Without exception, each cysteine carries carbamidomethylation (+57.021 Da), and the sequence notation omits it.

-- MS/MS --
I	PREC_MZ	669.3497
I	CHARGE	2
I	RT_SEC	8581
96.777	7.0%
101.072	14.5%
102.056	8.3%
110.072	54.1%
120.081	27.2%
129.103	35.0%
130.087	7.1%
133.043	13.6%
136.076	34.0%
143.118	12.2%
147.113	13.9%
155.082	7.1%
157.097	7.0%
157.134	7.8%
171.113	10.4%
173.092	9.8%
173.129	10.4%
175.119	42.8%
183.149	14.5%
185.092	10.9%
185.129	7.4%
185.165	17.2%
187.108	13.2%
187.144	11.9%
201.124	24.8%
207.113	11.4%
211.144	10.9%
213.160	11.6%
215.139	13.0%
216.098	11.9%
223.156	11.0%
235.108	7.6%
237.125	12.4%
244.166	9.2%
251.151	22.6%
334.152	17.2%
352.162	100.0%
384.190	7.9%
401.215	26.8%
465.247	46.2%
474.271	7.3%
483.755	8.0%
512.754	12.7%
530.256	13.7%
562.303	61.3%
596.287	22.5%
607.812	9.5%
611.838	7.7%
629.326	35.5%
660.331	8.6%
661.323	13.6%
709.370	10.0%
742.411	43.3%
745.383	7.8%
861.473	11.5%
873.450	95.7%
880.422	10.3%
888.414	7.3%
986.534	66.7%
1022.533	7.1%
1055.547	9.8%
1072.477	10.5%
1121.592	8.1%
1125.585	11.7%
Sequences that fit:
1) DVHLMIVEPER | 99%
Molecular formula: C58H96N16O18S | Calculated mass: 1336.6809 Da | Precursor mass error: +2.9 ppm | Explained intensity: 59% | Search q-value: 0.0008 | Measured neutral mass: 1336.685 Da | Peptide ends: one end was not made by the enzyme | Order taken from the database: P9-E10
Assignments: 102.06: immonium E, 110.07: immonium H, 175.12: y1, 185.17: int. IV-CO, 187.11: a2, 213.16: int. IV, 223.16: int. HL-CO, 251.15: int. HL, 334.15: b3-H2O, 352.16: b3, 384.19: y3-NH3, 401.22: y3, 465.25: b4, 530.26: y4, 562.30: y9^2, 596.29: b5, 611.84: y10^2, 629.33: y5, 709.37: b6, 742.41: y6, 873.45: y7, 986.53: y8

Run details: Recorded for this sample: organism: Synechococcus; treatment: cyanophage infection. Proteolytic enzyme: trypsin. Note that the data were acquired on Q Exactive with HCD fragmentation.